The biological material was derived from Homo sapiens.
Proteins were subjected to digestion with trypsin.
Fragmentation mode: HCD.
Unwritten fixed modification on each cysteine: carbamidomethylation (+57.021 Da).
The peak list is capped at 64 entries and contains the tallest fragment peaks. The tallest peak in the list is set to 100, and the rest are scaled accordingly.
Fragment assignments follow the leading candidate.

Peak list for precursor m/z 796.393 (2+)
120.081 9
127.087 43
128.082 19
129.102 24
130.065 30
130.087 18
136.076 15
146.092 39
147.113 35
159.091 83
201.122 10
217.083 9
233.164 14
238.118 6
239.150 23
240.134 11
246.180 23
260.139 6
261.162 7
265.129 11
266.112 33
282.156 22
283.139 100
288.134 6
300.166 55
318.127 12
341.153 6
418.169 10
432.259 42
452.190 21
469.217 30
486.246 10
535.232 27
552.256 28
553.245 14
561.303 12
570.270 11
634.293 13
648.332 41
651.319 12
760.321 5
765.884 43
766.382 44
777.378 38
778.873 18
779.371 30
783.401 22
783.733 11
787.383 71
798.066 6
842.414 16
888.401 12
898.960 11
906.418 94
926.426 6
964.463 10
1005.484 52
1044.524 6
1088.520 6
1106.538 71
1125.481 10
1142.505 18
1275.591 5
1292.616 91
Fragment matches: 147.113 y1, 246.180 y2, 432.259 y3, 561.303 y4, 648.332 y5, 777.378 y6, 906.418 y7, 1005.484 y8, 1106.538 y9, 1292.616 y10, 300.166 b2, 486.246 b3, 129.102 y1-H2O, 130.087 y1-NH3, 888.401 y7-H2O, 1088.520 y9-H2O, 1275.591 y10-NH3, 282.156 b2-H2O, 283.139 b2-NH3, 469.217 b3-NH3, 570.270 b4-NH3, 1142.505 b9-H2O, 787.383 p-H2O++, 201.122 TV internal, 217.083 ES internal, 260.139 WT-CO internal, 288.134 WT internal, 159.091 Imm-W
Sequences that fit:
1) [+43.0058]-QKWTVEESEWVK - 0.98
Mods: carbamylation on the N-terminus
Chemical formula: C72H106N18O23
Calculated monoisotopic mass: 1590.7678 Da
From protein: Telomeric repeat-binding factor 2 (TERF2, Q15554)
Protein positions: 490-501
Taxon: Homo sapiens
Precursor neutral mass: 1590.771 Da
Residues the ladder does not order: Q1-K2